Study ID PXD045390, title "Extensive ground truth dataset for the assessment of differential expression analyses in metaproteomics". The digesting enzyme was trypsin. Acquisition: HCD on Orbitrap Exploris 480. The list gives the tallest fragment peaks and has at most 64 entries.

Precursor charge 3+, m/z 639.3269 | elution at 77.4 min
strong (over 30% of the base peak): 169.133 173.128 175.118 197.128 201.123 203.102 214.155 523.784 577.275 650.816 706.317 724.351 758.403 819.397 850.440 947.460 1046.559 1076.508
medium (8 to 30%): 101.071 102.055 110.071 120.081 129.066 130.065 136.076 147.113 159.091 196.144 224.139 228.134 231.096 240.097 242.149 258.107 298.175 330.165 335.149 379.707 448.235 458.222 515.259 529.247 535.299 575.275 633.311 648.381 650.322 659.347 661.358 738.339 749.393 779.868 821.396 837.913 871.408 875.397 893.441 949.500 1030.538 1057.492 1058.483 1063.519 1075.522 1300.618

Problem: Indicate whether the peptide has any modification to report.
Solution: No, none to report.

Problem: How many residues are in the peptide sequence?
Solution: The peptide is 16 residues long.

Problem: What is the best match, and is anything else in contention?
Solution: QIVQFPQSIHYSSPER [firm, 99%]

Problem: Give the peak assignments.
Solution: y1 +R 175.118, y5 575.275, y6 +Y 738.339, y7 +H 875.397, y9 +SI 1075.522, y11 +PQ 1300.618, y11++ 650.816, y12++ +F 724.351, y14++ +VQ 837.913, b2 +QI 242.149, y9-NH3 1058.483, y13-NH3++ 779.868, b2-H2O 224.139, a1 101.071, a2 214.155, immonium E 102.055, immonium H 110.071, immonium F 120.081, immonium Y 136.076
Probable second peptide in the scan: SLEQLEEIC(cam)R, charge 2, m/z 638.82; its peaks: b2 201.123, b3 330.165, y2 335.149, y3 448.235, b4 458.222, y4 577.275, y5 706.317, y6 819.397, y7 947.460, y8 1076.508